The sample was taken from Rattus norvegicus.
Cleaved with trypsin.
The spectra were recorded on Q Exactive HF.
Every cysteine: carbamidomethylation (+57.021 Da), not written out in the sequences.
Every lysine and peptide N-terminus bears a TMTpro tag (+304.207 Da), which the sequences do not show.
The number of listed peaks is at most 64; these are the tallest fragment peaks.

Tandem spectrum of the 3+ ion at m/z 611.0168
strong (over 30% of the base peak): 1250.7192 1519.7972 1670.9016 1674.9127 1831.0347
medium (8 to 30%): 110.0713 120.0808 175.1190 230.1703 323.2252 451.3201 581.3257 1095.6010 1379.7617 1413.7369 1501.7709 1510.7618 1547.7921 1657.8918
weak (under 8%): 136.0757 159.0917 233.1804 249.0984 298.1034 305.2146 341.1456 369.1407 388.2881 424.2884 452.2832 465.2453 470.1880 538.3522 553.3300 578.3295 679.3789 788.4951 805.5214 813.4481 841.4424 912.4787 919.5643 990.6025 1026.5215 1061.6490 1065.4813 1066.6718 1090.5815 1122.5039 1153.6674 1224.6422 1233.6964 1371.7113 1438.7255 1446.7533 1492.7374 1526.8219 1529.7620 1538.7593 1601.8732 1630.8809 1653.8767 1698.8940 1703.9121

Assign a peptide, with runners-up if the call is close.
FEPYANPTKR (prob. 0.99)

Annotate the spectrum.
120.0808 -> F immonium | 136.0757 -> Y immonium | 175.1190 -> y1 | 305.2146 -> intact tag | 424.2884 -> a1 | 452.2832 -> b1 | 553.3300 -> a2 | 581.3257 -> b2 | 788.4951 -> y4-NH3 | 805.5214 -> y4 | 813.4481 -> a4 | 841.4424 -> b4 | 912.4787 -> b5 | 919.5643 -> y5 | 990.6025 -> y6 | 1026.5215 -> b6 | 1153.6674 -> y7 | 1233.6964 -> y8-NH3 | 1250.7192 -> y8 | 1379.7617 -> y9 | 1831.0347 -> precursor

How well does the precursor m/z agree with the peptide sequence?
m/z (calc) = 611.0168; error = 0.0 ppm.

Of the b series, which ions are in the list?
b1, b2, b4, b5 and b6.